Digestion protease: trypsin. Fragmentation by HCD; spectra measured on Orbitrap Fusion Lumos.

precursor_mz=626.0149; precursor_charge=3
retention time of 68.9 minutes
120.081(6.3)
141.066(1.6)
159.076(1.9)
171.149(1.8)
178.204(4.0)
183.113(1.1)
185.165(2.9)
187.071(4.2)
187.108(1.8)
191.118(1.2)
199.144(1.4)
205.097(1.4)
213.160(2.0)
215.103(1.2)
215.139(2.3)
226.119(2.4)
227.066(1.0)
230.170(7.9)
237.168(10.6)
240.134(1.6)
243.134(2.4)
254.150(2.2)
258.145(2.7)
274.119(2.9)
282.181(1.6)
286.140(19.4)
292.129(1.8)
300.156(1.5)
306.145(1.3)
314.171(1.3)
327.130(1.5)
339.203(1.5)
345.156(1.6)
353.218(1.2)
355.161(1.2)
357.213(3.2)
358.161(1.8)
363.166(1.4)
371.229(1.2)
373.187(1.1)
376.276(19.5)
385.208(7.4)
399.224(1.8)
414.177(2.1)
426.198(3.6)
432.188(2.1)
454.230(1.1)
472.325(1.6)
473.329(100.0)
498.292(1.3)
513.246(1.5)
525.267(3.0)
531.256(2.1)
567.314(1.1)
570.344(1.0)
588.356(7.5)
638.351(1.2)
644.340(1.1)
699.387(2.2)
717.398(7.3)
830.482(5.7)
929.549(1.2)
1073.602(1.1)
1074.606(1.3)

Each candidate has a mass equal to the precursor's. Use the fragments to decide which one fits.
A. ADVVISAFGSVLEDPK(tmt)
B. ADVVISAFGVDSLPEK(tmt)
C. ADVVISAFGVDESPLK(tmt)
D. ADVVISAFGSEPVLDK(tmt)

Option A, ADVVISAFGSVLEDPK(tmt).

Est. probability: 0.99
Annotation: 120.081 imm F, 159.076 a2, 171.149 VV-CO internal, 185.165 VI-CO internal, 187.071 b2, 187.108 SV internal, 199.144 VV internal, 205.097 FG internal, 213.160 VI internal, 215.103 DV internal, 215.139 LE-CO internal, 230.170 cleaved tag, 237.168 y2^2+, 243.134 LE internal, 258.145 a3, 274.119 FGS-H2O internal, 286.140 b3, 292.129 FGS internal, 306.145 SAF internal, 314.171 DVV internal, 357.213 a4, 358.161 LED internal, 363.166 SAFG internal, 371.229 VISA internal, 376.276 y1, 385.208 b4, 473.329 y2, 498.292 b5, 567.314 b6-H2O, 570.344 y3-H2O, 588.356 y3, 638.351 b7-H2O, 699.387 y4-H2O, 717.398 y4, 830.482 y5, 929.549 y6, 1073.602 y8, 1074.606 y8 13C